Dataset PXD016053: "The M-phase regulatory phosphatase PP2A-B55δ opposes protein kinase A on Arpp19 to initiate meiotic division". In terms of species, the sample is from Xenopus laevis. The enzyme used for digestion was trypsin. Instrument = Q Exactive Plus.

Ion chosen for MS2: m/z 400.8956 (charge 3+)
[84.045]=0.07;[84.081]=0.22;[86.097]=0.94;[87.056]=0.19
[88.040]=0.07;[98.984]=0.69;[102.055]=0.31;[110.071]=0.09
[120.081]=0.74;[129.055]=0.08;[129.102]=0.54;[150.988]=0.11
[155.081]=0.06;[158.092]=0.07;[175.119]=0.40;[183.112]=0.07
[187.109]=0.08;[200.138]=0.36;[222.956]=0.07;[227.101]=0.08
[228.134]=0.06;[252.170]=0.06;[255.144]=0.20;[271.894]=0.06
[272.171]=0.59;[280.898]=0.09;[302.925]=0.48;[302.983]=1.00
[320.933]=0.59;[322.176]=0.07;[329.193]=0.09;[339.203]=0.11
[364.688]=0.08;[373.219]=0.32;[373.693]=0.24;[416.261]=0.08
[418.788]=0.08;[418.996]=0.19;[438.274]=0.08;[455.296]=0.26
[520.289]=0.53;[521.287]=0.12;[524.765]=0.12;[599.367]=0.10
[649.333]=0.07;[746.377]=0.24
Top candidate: NLKVPEFTPR, 0.99
Modified residues: none; Monoisotopic mass: 1199.6663 Da; Mass error: -1.1 ppm; Share of listed intensity explained: 55%; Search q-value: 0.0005; Observed mass: 1199.665 Da; Residues whose order the peaks leave open: N1-L2, K3-V4
Fragment ions: 84.045 (E-H2O immonium), 84.081 (K-NH3 immonium), 86.097 (L/I immonium), 87.056 (a1), 102.055 (E immonium), 120.081 (F immonium), 158.092 (y1-NH3), 175.119 (y1), 200.138 (a2), 227.101 (PE internal), 228.134 (b2), 255.144 (y2-NH3), 272.171 (y2), 339.203 (b3-NH3), 364.688 (y6-H2O++), 373.219 (y3), 373.693 (y6++), 438.274 (b4-NH3), 455.296 (b4), 520.289 (y4), 649.333 (y5), 746.377 (y6)